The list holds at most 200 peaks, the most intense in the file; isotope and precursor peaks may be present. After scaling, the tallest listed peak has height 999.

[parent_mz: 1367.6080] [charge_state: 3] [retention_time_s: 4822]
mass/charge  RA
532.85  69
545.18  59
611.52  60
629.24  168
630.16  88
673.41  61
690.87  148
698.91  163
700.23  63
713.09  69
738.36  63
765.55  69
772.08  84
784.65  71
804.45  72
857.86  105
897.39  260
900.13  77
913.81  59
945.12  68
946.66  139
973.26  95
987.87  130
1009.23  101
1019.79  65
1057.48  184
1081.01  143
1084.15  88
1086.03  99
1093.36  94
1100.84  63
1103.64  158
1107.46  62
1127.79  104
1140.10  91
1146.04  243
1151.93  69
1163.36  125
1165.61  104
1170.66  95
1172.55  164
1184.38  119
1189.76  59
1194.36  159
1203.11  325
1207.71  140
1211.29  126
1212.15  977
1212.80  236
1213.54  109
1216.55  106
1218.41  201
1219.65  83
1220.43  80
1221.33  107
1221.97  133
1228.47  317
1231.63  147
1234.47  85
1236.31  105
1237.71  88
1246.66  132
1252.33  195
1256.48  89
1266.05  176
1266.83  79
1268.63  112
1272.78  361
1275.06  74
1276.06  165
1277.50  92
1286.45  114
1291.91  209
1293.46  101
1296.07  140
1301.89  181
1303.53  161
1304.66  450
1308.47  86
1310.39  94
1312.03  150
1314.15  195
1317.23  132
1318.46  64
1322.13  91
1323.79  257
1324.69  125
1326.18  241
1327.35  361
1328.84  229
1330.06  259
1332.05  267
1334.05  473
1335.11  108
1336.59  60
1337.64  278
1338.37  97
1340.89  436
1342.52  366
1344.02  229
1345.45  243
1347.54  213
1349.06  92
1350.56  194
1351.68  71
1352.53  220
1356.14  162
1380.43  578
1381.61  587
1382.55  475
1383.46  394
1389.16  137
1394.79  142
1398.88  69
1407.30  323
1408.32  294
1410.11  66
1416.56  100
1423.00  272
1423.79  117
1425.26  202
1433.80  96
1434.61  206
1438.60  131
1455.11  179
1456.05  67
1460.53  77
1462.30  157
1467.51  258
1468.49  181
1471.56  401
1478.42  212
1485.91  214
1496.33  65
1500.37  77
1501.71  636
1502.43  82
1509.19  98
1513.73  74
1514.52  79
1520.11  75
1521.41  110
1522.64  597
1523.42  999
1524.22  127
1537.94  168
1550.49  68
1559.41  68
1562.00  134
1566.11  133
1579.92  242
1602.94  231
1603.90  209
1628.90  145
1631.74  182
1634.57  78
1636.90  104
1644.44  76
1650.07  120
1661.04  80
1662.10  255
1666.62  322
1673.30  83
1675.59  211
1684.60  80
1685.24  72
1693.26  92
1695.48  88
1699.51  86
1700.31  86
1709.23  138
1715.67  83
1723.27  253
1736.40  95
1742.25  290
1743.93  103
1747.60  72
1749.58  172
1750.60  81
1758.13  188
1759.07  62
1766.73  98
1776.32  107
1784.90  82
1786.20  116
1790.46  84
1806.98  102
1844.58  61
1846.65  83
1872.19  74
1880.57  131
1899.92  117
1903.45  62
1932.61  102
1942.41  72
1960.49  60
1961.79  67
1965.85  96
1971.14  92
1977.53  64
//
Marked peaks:
mz,ion
629.24,y5
1057.48,y9
1172.55,y10 +D
1081.01,y19^2
1203.11,y21^2 +DE
1337.64,y24^2 +GLV
1423.00,y26^2 +GL
1501.71,y28^2 +AS
1559.41,y29^2 +D
1602.94,y30^2 +S
1684.60,y31^2 +Y
1784.90,y33^2 +SN
1228.47,y34^3 +N
897.39,b7
1336.59,b25^2
1522.64,b28^2 +EKD
630.16,y5 iso1
Leading candidate: [Acetyl]-MMNNSNYSDASGLGLVDEADEMPSTEKDLAEDAPWKK
Estimated confidence: probable
PTMs: acetylation on the N-terminus
Chemical formula: C172H266N44O66S3
Cleavages seen: 14 of 36
Residues whose order the peaks leave open: M1-N3, S5-N6, A10-S11, G12-L13, G14-V16, D17-E18, A19-T25, E26-K27, L29-D32, A33-K37

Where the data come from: Digestion enzyme: trypsin. The fragmentation method was CID. Low-resolution MS/MS; allow 0.5 m/z on fragment masses.